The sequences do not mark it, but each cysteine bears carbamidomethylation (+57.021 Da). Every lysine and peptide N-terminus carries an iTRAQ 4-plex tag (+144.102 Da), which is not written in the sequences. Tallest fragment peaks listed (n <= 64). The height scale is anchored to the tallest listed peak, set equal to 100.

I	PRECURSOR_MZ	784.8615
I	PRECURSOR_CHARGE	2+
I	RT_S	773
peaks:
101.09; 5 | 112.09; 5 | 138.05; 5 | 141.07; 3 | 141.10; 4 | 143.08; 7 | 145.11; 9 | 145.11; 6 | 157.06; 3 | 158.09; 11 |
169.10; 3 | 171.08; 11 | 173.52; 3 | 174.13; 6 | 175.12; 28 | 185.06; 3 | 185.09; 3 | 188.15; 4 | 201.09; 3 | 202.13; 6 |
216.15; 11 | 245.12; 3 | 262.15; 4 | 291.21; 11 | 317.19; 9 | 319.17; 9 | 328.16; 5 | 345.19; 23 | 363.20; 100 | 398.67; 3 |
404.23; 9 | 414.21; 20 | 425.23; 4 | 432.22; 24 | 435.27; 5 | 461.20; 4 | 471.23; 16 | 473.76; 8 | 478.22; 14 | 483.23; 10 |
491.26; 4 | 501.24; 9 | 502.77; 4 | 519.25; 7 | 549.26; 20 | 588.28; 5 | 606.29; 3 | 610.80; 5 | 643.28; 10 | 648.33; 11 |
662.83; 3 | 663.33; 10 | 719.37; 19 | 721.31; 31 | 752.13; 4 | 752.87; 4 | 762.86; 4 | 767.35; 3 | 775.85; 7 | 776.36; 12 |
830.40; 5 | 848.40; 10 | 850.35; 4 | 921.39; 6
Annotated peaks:
112.09,imm. R-NH3
158.09,y1-NH3
175.12,y1
188.15,a1
201.09,EA internal
216.15,b1
245.12,y2-NH3
262.15,y2
317.19,a2
345.19,b2
363.20,y3
404.23,a3
414.21,b3-H2O
432.22,b3
461.20,y4-NH3
478.22,y4
491.26,a4
501.24,b4-H2O
519.25,b4
549.26,y5
588.28,b5-H2O
606.29,b5
648.33,y6
719.37,y7
721.31,b6
775.85,prec-H2O++
776.36,prec-H2O++ isotope
830.40,y8-H2O
848.40,y8
850.35,b7
921.39,b8
Putative peptide: AESSSDEAVADTSR [high]
Monoisotopic mass: 1567.7084 Da | Explained intensity: 68% | Bonds covered: 13 of 13 | Source protein: Laminin subunit alpha-4 (LAMA4, Q16363) | Species: Homo sapiens | Neutral mass: 1567.708 Da

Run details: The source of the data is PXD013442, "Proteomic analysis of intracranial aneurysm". Organism(s): Homo sapiens. Recorded for this sample: material: brain vessel tissue; groups in itraq mix: control and three intracranial aneurysm subgroups (pooled). The proteins underwent trypsin digestion. MS instrument: LTQ Orbitrap | fragmentation: HCD.